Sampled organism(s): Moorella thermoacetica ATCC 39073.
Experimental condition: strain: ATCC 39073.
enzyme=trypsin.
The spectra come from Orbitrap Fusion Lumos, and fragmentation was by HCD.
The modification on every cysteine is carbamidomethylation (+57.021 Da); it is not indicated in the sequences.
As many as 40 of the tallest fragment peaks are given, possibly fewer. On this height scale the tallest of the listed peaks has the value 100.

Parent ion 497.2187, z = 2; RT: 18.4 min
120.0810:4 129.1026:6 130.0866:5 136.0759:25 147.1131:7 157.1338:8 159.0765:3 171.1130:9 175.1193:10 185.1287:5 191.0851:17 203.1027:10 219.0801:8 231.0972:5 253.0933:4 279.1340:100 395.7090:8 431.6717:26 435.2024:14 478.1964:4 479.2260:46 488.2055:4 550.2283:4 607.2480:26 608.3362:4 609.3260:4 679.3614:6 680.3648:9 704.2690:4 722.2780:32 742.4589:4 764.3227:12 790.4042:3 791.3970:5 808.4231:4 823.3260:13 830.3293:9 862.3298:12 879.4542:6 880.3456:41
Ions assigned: y1+ at 175.1193; y3+ at 435.2024; y4+ at 550.2283; y5+ at 607.2480; y6+ at 722.2780; y7+ at 823.3260; y8+ at 880.3456; b2+ at 171.1130; y6-H2O+ at 704.2690; y8-H2O+ at 862.3298; y8-H2O++ at 431.6717
Putative peptide: IGTDGDMER (0.99)
PTMs: none
Molecular formula: C38H64N12O17S
Calculated mass: 992.4233 Da
Share of listed intensity explained: 36%
Measured neutral mass: 992.423 Da
Stretches of unproven order: M7-E8